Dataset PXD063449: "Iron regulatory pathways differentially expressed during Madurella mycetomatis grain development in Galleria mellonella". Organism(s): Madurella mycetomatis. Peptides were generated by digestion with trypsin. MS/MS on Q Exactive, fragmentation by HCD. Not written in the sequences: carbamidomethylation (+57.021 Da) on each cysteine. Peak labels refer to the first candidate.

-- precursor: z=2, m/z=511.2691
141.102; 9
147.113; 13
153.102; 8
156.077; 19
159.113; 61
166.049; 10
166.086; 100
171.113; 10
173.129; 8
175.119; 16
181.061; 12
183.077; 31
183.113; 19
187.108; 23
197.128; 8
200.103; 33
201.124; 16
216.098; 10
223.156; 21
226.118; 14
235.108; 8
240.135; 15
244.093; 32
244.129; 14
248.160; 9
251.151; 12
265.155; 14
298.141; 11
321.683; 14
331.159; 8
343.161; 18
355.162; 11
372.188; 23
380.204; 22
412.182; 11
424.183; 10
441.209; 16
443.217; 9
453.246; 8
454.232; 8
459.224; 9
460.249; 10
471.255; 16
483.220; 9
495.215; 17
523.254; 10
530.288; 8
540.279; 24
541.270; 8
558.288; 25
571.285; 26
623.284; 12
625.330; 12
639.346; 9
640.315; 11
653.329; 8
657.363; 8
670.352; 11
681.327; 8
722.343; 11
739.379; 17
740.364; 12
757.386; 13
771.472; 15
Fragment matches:
* 166.086 = y1 +F
* 265.155 = y2 +V
* 200.103 = b2 +AQ
* 571.285 = b5 +KDQ
* 670.352 = b6 +V
* 757.386 = b7 +S
* 183.077 = b2-NH3
* 653.329 = b6-NH3
* 739.379 = b7-H2O
* 740.364 = b7-NH3
* 343.161 = DQV internal
* 372.188 = QKD internal
* 471.255 = KDQV internal
Top candidate: AQKDQVSVF (confident, 99%)
Modifications: none | Molecular formula: C45H72N12O15 | Error: -0.4 ppm | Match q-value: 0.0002 | Taxon: Madurella mycetomatis | Neutral mass: 1020.524 Da